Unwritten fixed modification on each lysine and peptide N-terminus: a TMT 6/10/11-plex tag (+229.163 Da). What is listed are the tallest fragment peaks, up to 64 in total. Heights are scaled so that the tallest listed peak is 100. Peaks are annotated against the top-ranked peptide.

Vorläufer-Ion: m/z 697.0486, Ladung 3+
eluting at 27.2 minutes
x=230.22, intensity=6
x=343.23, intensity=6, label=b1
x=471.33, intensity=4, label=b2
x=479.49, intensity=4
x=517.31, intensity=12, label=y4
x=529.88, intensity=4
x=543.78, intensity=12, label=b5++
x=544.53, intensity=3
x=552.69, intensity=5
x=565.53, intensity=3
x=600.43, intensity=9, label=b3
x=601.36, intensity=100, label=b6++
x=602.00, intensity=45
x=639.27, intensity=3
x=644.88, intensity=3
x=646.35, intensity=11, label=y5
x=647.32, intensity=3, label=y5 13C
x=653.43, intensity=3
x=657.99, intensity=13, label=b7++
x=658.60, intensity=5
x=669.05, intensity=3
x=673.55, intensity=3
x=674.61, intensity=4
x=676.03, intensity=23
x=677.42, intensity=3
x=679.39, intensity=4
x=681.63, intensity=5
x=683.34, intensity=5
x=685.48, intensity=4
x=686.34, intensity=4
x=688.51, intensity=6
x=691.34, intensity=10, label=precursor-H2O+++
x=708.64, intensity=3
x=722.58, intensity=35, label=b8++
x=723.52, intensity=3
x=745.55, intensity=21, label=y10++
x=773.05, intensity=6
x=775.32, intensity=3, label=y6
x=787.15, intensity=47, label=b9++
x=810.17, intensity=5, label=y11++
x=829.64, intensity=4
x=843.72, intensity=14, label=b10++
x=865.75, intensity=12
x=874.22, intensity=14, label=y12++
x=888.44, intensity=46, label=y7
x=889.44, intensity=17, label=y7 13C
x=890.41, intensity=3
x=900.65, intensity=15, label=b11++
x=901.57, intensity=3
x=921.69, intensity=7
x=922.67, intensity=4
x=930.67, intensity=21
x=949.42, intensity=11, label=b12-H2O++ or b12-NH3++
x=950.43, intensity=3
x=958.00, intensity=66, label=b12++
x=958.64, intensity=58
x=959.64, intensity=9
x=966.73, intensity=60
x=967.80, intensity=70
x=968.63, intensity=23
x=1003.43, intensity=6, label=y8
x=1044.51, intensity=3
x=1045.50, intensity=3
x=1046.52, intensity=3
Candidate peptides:
1. LQEKEDLQ[Deamidated]ELNDR [high]
Elemental formula: C83[13C]8H151N21[15N]2O32
Monoisotopic mass: 2088.1105 Da
Matched intensity: 52%
Bonds covered: 11 of 12
Protein: Prelamin-A/C (LMNA, P02545)
Taxon: Homo sapiens
Measured neutral mass: 2088.124 Da

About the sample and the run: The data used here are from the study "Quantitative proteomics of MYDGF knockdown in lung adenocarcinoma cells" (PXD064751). The sample under study is from Homo sapiens. Peptides were produced with trypsin as the protease. Setup: Orbitrap Fusion Lumos, CID. Fragment masses are of low resolution, good to about 0.5 m/z.